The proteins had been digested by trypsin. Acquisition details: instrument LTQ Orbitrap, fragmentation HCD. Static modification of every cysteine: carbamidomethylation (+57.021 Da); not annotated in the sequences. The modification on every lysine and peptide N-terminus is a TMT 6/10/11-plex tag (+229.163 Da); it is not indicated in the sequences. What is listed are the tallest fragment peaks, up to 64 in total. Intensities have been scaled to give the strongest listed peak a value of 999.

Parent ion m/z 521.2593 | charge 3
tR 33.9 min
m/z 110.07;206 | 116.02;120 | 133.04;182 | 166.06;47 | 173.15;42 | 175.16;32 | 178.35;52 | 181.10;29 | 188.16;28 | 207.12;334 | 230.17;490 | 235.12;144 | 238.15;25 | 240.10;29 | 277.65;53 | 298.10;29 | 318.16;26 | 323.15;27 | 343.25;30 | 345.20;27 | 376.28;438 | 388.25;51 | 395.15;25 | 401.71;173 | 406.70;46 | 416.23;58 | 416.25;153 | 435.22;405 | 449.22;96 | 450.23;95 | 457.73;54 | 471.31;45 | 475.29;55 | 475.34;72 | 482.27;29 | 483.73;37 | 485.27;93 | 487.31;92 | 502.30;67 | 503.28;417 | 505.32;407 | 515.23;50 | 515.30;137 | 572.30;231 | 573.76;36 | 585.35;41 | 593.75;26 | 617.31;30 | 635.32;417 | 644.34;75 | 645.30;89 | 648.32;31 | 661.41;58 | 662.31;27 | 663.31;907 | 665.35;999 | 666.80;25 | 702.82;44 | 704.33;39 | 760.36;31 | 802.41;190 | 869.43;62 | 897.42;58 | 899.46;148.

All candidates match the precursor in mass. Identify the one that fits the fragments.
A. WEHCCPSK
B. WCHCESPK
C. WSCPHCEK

C - WSCPHCEK. Matched b and y ions stand at 4 for A, 4 for B and 15 for C.

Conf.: 99%
Annotation:
- 376.28: y1
- 505.32: y2
- 665.35: y3
- 802.41: y4
- 401.71: y4++
- 899.46: y5
- 450.23: y5++
- 573.76: y7++
- 416.25: b1
- 503.28: b2
- 663.31: b3
- 760.36: b4
- 897.42: b5
- 449.22: b5++
- 593.75: b7++
- 487.31: y2-H2O
- 648.32: y3-NH3
- 485.27: b2-H2O
- 645.30: b3-H2O
- 388.25: a1
- 475.29: a2
- 635.32: a3
- 869.43: a5
- 207.12: PH-CO internal
- 235.12: PH internal
- 298.10: HC internal
- 395.15: CPH internal
- 110.07: Imm-H
- 133.04: Imm-C(cam)
- 230.17: cleaved tag